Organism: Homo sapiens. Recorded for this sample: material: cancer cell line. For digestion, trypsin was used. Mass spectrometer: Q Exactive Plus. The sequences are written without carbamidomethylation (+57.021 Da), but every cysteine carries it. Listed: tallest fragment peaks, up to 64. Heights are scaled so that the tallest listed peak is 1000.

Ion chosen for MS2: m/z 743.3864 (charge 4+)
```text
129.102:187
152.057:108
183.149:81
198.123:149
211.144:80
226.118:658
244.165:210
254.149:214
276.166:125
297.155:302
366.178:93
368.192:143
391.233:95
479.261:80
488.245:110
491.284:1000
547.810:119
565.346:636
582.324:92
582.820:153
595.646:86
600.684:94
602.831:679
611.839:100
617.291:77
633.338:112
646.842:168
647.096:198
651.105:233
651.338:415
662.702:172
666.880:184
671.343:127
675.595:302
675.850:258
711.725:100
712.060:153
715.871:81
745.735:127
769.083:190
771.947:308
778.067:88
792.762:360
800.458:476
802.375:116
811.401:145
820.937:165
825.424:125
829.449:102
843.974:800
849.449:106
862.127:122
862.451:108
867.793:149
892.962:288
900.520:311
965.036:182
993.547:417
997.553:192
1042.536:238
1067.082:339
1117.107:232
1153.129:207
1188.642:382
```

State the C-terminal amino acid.
R, arginine.

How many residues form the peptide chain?
Residues: 28.

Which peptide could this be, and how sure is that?
ASLPQAATFGELSGPLKPGS(+79.97)PYRPPVPR - very strong, 99%

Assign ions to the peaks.
183.149 internal LP-CO, 198.123 internal PQ-CO, 211.144 internal LP, 226.118 internal PQ, 244.165 a3, 254.149 b3-H2O, 297.155 internal PQA, 368.192 internal PQAA, 391.233 internal PPVP, 479.261 b5-H2O, 491.284 y8^2, 565.346 y5, 595.646 y16^3, 602.831 y11-H3PO4^2, 633.338 y17^3, 666.880 y12-H3PO4^2, 675.595 y25^4, 675.850 y25^4 iso1, 715.871 y12^2, 771.947 y14-H3PO4^2, 778.067 y21^3, 800.458 y15-H3PO4^2, 820.937 y14^2, 825.424 y23^3, 843.974 y16-H3PO4^2, 849.449 y15^2, 892.962 y16^2, 900.520 y17-H3PO4^2, 965.036 y18-H3PO4^2, 993.547 y19-H3PO4^2, 1042.536 y19^2, 1067.082 y20-H3PO4^2, 1153.129 y22-H3PO4^2, 1188.642 y23-H3PO4^2